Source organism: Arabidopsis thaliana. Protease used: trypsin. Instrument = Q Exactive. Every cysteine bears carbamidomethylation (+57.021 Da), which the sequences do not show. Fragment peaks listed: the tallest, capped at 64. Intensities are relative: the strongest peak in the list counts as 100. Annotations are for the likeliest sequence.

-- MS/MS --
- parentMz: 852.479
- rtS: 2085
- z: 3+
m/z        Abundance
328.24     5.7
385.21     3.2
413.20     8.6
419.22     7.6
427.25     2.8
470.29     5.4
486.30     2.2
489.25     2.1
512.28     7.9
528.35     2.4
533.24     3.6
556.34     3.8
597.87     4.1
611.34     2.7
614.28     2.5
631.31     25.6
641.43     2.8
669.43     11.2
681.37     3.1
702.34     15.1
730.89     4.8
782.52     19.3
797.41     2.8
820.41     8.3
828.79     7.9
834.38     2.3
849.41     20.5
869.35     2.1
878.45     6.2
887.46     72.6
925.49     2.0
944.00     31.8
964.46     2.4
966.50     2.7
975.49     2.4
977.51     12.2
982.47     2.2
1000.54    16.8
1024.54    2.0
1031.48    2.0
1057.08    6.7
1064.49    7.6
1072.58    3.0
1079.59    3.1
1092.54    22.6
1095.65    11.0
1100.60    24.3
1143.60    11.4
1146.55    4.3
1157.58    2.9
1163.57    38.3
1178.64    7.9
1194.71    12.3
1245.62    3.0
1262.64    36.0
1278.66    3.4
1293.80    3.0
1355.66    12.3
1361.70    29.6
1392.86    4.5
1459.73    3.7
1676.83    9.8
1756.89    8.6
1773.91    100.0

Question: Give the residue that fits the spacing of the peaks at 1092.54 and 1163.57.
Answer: Between the peaks lies a gap of 71.03, matching alanine (A), for which the residue mass is 71.04.

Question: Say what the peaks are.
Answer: 419.22 (y4); 631.31 (y6 +PD); 702.34 (y7 +A); 849.41 (y8 +F); 977.51 (y9 +K); 489.25 (y9²⁺); 1092.54 (y10 +D); 1163.57 (y11 +A); 1262.64 (y12 +V); 1361.70 (y13 +V); 730.89 (y14²⁺ +V); 1676.83 (y16 +TD); 1773.91 (y17 +P); 887.46 (y17²⁺); 944.00 (y18²⁺ +L); 1000.54 (y19²⁺ +L); 1057.08 (y20²⁺ +L); 1100.60 (y21²⁺ +S); 1178.64 (y23²⁺ +GV); 556.34 (b6); 669.43 (b7 +L); 782.52 (b8 +L); 1095.65 (b11 +PTD); 1194.71 (b12 +V); 597.87 (b12²⁺); 1293.80 (b13 +V); 1392.86 (b14 +V); 614.28 (y6-NH3); 1146.55 (y11-NH3); 1245.62 (y12-NH3); 1756.89 (y17-NH3); 878.45 (y17-H2O²⁺); 528.35 (a6); 641.43 (a7); 413.20 (int PTDV); 512.28 (int PTDVV); 611.34 (int PTDVVV)

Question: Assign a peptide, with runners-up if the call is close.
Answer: AKGVSLLLPTDVVVADKFAPDANSK (confident)

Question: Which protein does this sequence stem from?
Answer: Phosphoglycerate kinase 1, chloroplastic (PGK1, Q9LD57), residues 335 to 359.

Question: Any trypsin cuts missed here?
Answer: n = 2; after K2 and K17.

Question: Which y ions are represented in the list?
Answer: y4, y6, y7, y8, y9, y10, y11, y12, y13, y14, y16, y17, y18, y19, y20, y21 and y23.